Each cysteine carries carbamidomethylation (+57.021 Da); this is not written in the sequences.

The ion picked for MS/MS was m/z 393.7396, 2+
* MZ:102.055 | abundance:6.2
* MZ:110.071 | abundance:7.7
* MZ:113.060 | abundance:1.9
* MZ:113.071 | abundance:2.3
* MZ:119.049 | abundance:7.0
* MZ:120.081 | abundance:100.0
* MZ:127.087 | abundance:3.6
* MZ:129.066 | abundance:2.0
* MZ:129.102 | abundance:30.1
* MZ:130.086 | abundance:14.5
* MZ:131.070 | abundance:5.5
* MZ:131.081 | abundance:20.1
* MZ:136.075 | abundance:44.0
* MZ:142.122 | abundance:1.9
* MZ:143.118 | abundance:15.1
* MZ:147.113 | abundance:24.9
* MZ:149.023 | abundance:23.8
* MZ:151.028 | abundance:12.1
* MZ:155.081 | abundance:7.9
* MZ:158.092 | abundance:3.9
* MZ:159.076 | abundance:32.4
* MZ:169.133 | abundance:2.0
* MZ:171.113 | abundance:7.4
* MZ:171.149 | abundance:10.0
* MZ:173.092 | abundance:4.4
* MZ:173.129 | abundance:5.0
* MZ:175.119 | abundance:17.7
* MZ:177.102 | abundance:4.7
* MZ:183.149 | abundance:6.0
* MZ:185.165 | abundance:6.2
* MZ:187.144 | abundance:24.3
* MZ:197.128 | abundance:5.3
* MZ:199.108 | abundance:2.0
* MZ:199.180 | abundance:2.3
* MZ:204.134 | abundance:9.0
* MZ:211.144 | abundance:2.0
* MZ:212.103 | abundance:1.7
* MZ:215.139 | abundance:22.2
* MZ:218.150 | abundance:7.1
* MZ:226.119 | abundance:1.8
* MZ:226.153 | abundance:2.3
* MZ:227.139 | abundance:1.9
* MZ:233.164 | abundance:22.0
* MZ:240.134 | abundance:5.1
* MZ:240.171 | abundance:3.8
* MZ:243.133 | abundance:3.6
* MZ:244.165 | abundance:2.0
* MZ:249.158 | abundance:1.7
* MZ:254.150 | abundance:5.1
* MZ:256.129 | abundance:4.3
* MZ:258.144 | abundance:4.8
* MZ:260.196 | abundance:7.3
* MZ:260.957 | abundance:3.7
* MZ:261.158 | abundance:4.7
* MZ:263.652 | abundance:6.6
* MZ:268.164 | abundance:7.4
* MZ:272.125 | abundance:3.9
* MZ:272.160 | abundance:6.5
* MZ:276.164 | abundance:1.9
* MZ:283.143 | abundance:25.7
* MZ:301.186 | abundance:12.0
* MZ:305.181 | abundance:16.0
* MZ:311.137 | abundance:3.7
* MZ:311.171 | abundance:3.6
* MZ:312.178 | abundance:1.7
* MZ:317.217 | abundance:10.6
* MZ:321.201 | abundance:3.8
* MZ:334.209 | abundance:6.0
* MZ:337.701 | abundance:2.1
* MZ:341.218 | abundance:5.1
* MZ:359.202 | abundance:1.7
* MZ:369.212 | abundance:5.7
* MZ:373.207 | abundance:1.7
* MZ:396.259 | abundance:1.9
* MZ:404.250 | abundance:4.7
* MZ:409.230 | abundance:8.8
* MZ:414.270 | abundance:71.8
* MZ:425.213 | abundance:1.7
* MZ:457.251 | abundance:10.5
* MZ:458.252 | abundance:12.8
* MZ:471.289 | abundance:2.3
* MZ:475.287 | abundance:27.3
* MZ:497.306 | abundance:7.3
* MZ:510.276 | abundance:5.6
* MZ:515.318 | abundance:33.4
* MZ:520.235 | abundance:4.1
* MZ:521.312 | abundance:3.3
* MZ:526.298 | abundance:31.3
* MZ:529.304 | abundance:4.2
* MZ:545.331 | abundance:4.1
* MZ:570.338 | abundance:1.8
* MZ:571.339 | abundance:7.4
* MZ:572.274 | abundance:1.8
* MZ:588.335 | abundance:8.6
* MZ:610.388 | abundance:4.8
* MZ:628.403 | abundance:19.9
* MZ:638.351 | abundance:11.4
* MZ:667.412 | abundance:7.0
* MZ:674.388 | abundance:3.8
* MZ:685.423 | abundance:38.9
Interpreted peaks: y1 = 147.113 | y2 = 260.196 | y3 = 317.217 | y4 = 414.270 | y5 = 515.318 | y6 = 628.403 | y7 = 685.423 | b2 = 159.076 | b3 = 272.160 | b4 = 373.207 | y1-H2O = 129.102 | y1-NH3 = 130.086 | y4-H2O = 396.259 | y5-H2O = 497.306 | y5-H2O^2 = 249.158 | y6-H2O = 610.388 | y7-H2O = 667.412 | y7-H2O^2 = 334.209 | b3-H2O = 254.150 | a2 = 131.081 | a3 = 244.165 | internal-TPG = 256.129 | internal-PGI = 268.164 | internal-GLTP = 369.212
Ranking:
#1 TGLTPGIK | 99%
Elemental formula: C35H63N9O11 | Cleavages seen: 7 of 7 | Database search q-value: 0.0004 | Measured neutral mass: 785.465 Da | Residues the ladder does not order: none

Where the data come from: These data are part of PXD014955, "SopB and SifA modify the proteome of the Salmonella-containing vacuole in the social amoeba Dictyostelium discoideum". Species listed for the study: Dictyostelium discoideum and Salmonella enterica subsp. enterica serovar Typhimurium str. 14028S. Digestion enzyme: trypsin. Measured on Q Exactive (HCD).